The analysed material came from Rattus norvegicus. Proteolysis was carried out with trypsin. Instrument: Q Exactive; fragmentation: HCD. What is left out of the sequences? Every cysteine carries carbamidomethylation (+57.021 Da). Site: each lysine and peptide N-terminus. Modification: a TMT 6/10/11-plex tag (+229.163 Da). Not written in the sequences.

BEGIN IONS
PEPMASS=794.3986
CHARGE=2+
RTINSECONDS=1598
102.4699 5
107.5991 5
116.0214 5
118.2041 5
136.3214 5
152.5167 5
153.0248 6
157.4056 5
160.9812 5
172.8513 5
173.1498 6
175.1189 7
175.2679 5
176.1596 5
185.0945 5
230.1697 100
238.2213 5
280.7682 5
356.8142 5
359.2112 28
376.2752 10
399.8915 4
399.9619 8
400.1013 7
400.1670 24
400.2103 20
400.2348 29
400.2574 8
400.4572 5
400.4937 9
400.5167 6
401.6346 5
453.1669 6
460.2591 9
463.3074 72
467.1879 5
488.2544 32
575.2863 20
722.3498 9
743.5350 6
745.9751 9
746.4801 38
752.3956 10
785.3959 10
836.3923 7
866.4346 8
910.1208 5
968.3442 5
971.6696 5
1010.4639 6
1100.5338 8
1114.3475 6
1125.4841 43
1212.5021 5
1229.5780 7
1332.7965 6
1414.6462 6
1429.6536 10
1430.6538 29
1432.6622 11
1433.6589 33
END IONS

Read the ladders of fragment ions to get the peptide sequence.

The precursor sits at m/z 794.3986 with charge 2+, so the neutral mass is 1586.783 Da.

y series, read from the C-terminus, beginning at water plus a proton (19.018):
y1 376.2752: +357.2574 = K(+229.16)
y2 463.3074: +87.0322 = S
y? 752.3956: +289.0882 = perhaps C(+57.02) + E (order unknown)
y? 866.4346: +114.0390 = N
y? 1100.5338: +234.0992 = perhaps A + Y, or F + S, or H + P (order unknown)
y? 1229.5780: +129.0442 = E
Step from the last y ion to MH+: 358.21 = E with the terminal +229.16

b series read N-terminus first; origin at a proton (1.007):
b1 359.2112: +358.2039 = E with the terminal +229.16
b2 488.2544: +129.0432 = E
b3 575.2863: +87.0319 = S
b4 722.3498: +147.0635 = F
b5 836.3923: +114.0425 = N
b7 1010.4639: +174.0716 = a mass that would fit S + S
b8 1125.4841: +115.0202 = D
b9 1212.5021: +87.0180 = S
From the final b ion to the full peptide (MH+, water subtracted): 357.28 = K(+229.16)

Together the steps give EESFN[174.0716 Da]DSK, with each open stretch written as its mass.

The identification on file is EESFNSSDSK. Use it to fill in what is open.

Gap 174.0716 -> SS (174.064)
Whole peptide: calculated 1586.783 Da, measured 1586.783.

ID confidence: confident, 99%
Fragment matches: 230.1697 -> whole tag | 359.2112 -> b1 | 376.2752 -> y1 | 460.2591 -> a2 | 463.3074 -> y2 | 488.2544 -> b2 | 575.2863 -> b3 | 722.3498 -> b4 | 752.3956 -> y5 | 785.3959 -> precursor-H2O++ | 836.3923 -> b5 | 866.4346 -> y6 | 1010.4639 -> b7 | 1100.5338 -> y8 | 1125.4841 -> b8 | 1212.5021 -> b9 | 1229.5780 -> y9